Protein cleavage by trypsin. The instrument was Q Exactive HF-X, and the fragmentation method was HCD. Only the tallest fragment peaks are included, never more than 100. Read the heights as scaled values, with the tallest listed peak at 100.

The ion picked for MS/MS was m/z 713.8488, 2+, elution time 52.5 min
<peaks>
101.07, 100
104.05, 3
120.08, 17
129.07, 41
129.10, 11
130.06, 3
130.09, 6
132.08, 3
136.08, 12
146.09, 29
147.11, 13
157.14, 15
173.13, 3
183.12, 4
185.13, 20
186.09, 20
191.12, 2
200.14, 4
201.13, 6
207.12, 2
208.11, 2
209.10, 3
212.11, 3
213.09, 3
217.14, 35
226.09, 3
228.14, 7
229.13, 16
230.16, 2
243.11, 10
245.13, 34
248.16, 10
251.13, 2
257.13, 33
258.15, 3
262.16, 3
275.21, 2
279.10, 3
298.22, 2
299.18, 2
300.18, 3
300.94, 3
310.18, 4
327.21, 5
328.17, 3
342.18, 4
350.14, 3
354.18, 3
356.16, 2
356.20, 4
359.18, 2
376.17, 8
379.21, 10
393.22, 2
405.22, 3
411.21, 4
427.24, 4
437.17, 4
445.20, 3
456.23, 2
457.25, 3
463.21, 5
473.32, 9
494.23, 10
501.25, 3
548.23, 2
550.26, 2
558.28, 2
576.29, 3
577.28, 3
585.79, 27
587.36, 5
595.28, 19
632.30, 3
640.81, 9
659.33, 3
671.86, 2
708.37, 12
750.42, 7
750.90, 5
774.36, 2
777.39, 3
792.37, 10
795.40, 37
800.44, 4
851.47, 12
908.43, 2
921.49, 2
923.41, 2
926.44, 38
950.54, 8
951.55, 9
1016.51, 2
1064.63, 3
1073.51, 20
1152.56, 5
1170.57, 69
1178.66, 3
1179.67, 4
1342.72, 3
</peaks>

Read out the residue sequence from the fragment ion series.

The 2+ precursor ion, m/z 713.8488, has neutral mass 1425.683 Da.

Take water plus a proton (19.018) as the start and read the y series from the C-terminus:
y1 147.11: +128.09 = K
y2 248.16: +101.05 = T
y3 379.21: +131.05 = M
y4 494.23: +115.02 = D
y5 595.28: +101.05 = T
y6 708.37: +113.09 = L/I
y7 795.40: +87.03 = S
y8 926.44: +131.04 = M
y9 1073.51: +147.07 = F
y10 1170.57: +97.06 = P
The gap from the last y ion to the whole peptide (MH+) is 256.12, which corresponds to maybe Q + Q

Reading the b ions from the N-terminus, with a proton (1.007) as the start:
b 129.07: +128.06 = a mass that would fit Q, or A + G
b 257.13: +128.06 = Q
b 354.18: +97.05 = P
b 501.25: +147.07 = F
b 632.30: +131.05 = M

Putting the steps together: (128.06 Da)QPFMSLTDMTK. This is not a full sequence. Mass does not tell L from I, so L stands for either.

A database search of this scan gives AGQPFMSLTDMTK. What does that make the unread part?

AG accounts for the 128.06 gap (calc. 128.059).
Calculated mass 1425.663 Da; observed 1425.683 Da.

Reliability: firm
Marked peaks: 101.07 (a2) | 104.05 (M immonium) | 120.08 (F immonium) | 129.07 (b2) | 129.10 (y1-H2O) | 130.09 (y1-NH3) | 147.11 (y1) | 173.13 (internal SL-CO) | 183.12 (internal SL-H2O) | 186.09 (internal GQ) | 201.13 (internal SL) | 217.14 (internal PF-CO) | 229.13 (a3) | 245.13 (internal PF) | 248.16 (y2) | 257.13 (b3) | 354.18 (b4) | 376.17 (internal PFM) | 379.21 (y3) | 463.21 (internal PFMS) | 494.23 (y4) | 501.25 (b5) | 576.29 (internal PFMSL) | 585.79 (y10(2+)) | 595.28 (y5) | 632.30 (b6) | 640.81 (y11-H2O(2+)) | 708.37 (y6) | 777.39 (y7-H2O) | 795.40 (y7) | 908.43 (y8-H2O) | 926.44 (y8) | 1073.51 (y9) | 1152.56 (y10-H2O) | 1170.57 (y10)
Likely interfering peptide: LALNQVSAYDIVTYNPTKK/3 at m/z 713.40, with 185.13 (b2) | 275.21 (y2) | 298.22 (b3) | 473.32 (y4) | 851.47 (y7) | 950.54 (y8) | 1178.66 (y10)